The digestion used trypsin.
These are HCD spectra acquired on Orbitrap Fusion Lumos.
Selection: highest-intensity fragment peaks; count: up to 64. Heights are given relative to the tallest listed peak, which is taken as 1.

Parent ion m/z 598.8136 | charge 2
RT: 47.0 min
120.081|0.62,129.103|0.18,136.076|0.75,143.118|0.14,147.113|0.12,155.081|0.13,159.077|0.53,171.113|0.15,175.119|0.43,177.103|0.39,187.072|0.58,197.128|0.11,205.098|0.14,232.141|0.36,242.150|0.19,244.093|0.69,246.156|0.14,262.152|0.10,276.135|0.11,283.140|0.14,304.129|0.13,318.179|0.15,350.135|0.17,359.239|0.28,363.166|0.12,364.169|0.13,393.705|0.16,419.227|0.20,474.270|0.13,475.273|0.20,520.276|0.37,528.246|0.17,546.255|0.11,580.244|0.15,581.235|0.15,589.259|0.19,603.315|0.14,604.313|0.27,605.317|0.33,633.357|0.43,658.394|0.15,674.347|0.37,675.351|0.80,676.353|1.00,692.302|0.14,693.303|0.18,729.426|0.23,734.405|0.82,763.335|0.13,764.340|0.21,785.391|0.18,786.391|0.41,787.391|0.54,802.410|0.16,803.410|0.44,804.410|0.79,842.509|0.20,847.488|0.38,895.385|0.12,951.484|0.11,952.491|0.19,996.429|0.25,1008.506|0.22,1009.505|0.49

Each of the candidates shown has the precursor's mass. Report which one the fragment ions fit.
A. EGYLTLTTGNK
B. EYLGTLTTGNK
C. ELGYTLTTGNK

Pick A, EGYLTLTTGNK.

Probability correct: 99%
Annotated peaks: y7 at 734.41, immonium Y at 136.08, b2 at 187.07, a2 at 159.08, y6 at 633.36, y8 at 847.49, y5 at 520.28, y4 at 419.23, y1-H2O at 129.10, b3 at 350.14, y3 at 318.18, y1 at 147.11, b5-H2O at 546.26